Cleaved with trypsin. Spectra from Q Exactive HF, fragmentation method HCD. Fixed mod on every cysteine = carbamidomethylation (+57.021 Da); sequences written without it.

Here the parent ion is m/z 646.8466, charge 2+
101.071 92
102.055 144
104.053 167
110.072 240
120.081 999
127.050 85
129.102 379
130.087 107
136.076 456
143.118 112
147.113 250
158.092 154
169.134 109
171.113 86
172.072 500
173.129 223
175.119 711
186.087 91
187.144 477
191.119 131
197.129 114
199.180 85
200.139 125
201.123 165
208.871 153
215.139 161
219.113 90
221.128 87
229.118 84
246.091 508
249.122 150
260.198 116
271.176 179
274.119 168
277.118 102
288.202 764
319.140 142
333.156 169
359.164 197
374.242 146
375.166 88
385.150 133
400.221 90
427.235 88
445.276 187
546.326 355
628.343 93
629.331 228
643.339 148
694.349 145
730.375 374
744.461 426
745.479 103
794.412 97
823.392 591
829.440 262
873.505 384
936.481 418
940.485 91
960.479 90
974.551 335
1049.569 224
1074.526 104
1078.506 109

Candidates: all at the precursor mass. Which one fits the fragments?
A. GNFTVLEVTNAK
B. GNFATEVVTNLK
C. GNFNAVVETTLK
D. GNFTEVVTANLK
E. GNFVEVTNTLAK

Answer: D (GNFTEVVTANLK).

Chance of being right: 99%
Assigned peaks:
ion	m/z
Imm-E	102.055
Imm-F	120.081
y1-H2O	129.102
y1-NH3	130.087
y1	147.113
b2	172.072
y2	260.198
b3	319.140
y3	374.242
TANL internal	400.221
y4	445.276
y5	546.326
y7	744.461
y8	873.505
y9	974.551
Looks chimeric with: AFNMVSPEELR (2+), giving y1 175.119, b2 219.113, y2 288.202, b3 333.156, y5 643.339, y6 730.375, y7 829.440, y8 960.479, y9 1074.526